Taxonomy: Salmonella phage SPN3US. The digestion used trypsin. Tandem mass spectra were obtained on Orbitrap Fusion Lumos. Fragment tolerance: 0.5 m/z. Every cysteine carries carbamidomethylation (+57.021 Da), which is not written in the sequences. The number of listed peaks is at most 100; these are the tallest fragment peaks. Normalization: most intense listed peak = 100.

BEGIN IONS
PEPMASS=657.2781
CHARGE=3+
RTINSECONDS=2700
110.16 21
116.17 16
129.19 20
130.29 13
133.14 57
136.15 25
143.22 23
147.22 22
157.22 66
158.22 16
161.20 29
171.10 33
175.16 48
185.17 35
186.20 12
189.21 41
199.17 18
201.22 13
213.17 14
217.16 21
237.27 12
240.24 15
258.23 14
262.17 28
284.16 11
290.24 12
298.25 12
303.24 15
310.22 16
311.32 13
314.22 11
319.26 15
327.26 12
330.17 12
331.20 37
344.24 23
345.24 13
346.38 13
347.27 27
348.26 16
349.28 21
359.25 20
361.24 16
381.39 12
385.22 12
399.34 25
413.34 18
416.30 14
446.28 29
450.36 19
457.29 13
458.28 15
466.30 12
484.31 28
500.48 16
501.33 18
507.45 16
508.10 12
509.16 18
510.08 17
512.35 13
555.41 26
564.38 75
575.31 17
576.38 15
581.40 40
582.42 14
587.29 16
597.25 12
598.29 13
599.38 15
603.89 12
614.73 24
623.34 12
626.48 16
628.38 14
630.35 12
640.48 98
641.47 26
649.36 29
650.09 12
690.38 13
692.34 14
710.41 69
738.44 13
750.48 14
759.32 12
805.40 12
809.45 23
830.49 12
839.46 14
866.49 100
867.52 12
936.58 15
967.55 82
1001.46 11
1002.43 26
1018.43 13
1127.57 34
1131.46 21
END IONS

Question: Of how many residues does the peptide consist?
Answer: It contains 17 residues.

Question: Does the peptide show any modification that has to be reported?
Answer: No, there is none to report.

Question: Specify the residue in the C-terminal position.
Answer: It is arginine (R).

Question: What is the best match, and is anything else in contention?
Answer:
#1 CEAVHVEEPDNDEVGDR: high, 99%

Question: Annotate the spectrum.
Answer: 110.16 is imm(H), 133.14 is a1, 157.22 is y1-H2O, 175.16 is y1, 262.17 is a2, 290.24 is y2 or b2, 347.27 is y3, 361.24 is b3, 413.34 is b7 2+, 446.28 is y4, 575.31 is y5, 597.25 is b5, 690.38 is y6, 805.40 is y14 2+